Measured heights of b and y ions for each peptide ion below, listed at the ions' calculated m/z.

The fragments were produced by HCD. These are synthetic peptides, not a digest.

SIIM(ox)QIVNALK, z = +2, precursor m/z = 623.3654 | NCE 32
147.113: 31.0 = y_1
201.123: 100.0 = b_2
260.197: 23.0 = y_2
314.207: 28.0 = b_3
331.234: 15.0 = y_3
445.277: 49.0 = y_4
461.243: 10.0 = b_4
466.765: 47.0 = y_8^2
523.307: 57.0 = y_9^2
544.345: 62.0 = y_5
589.301: 11.0 = b_5
657.429: 46.0 = y_6
702.385: 5.0 = b_6
785.488: 96.0 = y_7
915.497: 7.0 = b_8
932.523: 85.0 = y_8
986.534: 4.0 = b_9
1045.607: 46.0 = y_9

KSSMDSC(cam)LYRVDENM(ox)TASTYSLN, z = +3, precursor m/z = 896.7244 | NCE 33
133.061: 100.0 = y_1
216.134: 4.0 = b_2
246.145: 41.0 = y_2
333.177: 8.0 = y_3
496.240: 3.0 = y_4
549.234: 15.0 = b_5
614.776: 4.0 = b_10^2
636.266: 4.0 = b_6
664.310: 3.0 = b_11^2
721.824: 7.0 = b_12^2
786.345: 7.0 = b_13^2
843.367: 22.0 = b_14^2
909.380: 6.0 = b_8
916.884: 8.0 = b_15^2
967.408: 7.0 = b_16^2
1002.927: 11.0 = b_17^2
1003.440: 18.0 = y_9
1046.443: 4.0 = b_18^2

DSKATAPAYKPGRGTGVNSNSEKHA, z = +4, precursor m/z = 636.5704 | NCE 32
227.114: 55.6 = y_2
331.161: 4.4 = b_3
355.209: 6.7 = y_3
402.198: 15.6 = b_4
443.704: 6.7 = y_8^2
504.250: 6.7 = y_15^3
571.283: 4.4 = y_5
574.283: 17.8 = b_6
624.982: 6.7 = y_18^3
657.333: 62.2 = y_19^3
658.333: 4.4 = b_20^3
681.012: 8.9 = y_20^3
685.326: 11.1 = y_6
687.343: 11.1 = b_21^3
714.694: 22.2 = y_21^3
738.373: 53.3 = y_22^3
742.373: 8.9 = b_8
755.871: 100.0 = y_15^2
772.358: 6.7 = y_7
781.072: 8.9 = y_23^3
819.919: 15.6 = y_16^2
886.401: 8.9 = y_8
901.451: 13.3 = y_17^2
905.436: 8.9 = b_9
985.496: 15.6 = y_19^2
1021.014: 6.7 = y_20^2

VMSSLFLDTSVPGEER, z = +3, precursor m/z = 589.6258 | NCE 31
175.119: 8.0 = y_1
231.116: 17.0 = b_2
294.143: 46.0 = y_5^2
304.162: 11.0 = y_2
318.148: 2.0 = b_3
433.204: 2.0 = y_3
490.226: 14.0 = y_4
518.264: 3.0 = b_5
587.278: 100.0 = y_5
665.333: 2.0 = b_6
686.347: 6.0 = y_6
773.379: 3.0 = y_7
778.417: 1.0 = b_7
834.401: 2.0 = y_15^2
874.427: 3.0 = y_8
989.453: 4.0 = y_9
1102.537: 3.0 = y_10
1249.606: 1.0 = y_11

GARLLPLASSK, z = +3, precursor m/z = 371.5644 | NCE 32
129.066: 3.0 = b_2
143.087: 2.0 = b_3^2
147.113: 28.0 = y_1
199.629: 3.0 = b_4^2
234.145: 43.0 = y_2
256.171: 5.0 = b_5^2
285.167: 66.0 = b_3
301.679: 21.0 = y_6^2
304.698: 33.0 = b_6^2
321.177: 55.0 = y_3
392.214: 88.0 = y_4
398.251: 52.0 = b_4
505.298: 42.0 = y_5
511.335: 100.0 = b_5
602.351: 32.0 = y_6
608.388: 1.0 = b_6
721.472: 5.0 = b_7

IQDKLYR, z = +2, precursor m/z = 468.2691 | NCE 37
175.119: 38.0 = y_1
242.150: 11.0 = b_2
290.184: 6.0 = y_4^2
338.182: 36.0 = y_2
347.698: 3.0 = y_5^2
411.727: 5.0 = y_6^2
451.266: 49.0 = y_3
485.272: 3.0 = b_4
579.361: 84.0 = y_4
598.356: 1.0 = b_5
694.388: 100.0 = y_5
822.447: 50.0 = y_6